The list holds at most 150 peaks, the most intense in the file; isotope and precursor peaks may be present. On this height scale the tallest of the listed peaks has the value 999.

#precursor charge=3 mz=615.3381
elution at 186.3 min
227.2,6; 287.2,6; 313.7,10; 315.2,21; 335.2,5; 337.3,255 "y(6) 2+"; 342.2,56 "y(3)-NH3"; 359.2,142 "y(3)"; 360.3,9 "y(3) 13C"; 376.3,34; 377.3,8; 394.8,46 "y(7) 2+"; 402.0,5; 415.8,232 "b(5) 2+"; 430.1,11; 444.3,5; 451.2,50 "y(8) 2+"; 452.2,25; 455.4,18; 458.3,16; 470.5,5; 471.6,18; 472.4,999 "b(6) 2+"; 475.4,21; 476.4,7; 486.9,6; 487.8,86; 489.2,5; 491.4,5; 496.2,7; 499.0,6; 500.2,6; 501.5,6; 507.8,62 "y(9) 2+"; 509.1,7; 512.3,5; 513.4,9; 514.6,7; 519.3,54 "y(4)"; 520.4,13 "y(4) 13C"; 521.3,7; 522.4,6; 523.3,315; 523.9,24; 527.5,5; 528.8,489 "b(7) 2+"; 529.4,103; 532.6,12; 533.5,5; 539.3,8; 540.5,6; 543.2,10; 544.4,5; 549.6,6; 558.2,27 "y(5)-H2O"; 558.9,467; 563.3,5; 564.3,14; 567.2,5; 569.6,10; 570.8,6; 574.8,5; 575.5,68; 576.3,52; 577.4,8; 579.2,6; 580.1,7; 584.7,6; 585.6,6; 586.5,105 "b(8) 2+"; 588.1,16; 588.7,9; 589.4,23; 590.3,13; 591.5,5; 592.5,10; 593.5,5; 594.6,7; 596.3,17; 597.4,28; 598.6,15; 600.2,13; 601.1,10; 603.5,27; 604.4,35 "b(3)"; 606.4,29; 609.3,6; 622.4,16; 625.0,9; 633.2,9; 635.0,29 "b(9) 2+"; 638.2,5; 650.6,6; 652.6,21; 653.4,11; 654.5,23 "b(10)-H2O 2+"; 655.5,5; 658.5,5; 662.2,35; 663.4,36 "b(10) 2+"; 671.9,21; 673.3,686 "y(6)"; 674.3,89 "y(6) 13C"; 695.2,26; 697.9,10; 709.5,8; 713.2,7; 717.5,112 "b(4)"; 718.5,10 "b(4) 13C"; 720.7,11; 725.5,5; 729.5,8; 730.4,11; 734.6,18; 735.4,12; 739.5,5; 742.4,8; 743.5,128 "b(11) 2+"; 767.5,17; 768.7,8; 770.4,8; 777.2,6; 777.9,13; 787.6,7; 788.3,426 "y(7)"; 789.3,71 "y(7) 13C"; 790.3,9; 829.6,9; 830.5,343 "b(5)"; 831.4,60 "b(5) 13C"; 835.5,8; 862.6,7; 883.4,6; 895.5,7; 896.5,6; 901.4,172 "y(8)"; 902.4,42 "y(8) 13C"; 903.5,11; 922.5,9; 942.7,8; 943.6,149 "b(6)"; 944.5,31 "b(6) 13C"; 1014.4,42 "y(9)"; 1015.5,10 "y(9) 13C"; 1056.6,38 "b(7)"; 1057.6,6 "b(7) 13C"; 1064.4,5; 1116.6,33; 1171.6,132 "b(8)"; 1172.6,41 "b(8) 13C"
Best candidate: [TMT6plex]-TLC[Carbamidomethyl]LLILDPGC[Carbamidomethyl]PSR
Estimated confidence: confident
Monoisotopic mass: 1842.9899 Da | Precursor error: +1.4 ppm | Intensity explained: 70% | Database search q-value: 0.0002 | Taxon: Homo sapiens | Precursor neutral mass: 1842.992 Da | Residues the ladder does not order: T1-C3, P12-R14

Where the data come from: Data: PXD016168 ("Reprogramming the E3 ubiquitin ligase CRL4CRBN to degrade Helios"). Sample: Homo sapiens. Experimental condition: run type: fraction series; strain: Jurkat; material: cells; health: T-cell acute lymphoblastic leukemia cell line; time: 4 hours; tmt channels: vehicle (DMSO) x3, ALV1 1 µM, ALV2 1 µM; fraction: 5. The protease used was trypsin. The instrument in this experiment was Orbitrap Fusion Lumos; ions were fragmented by CID. The fragment scans are low resolution (about ±0.5 m/z).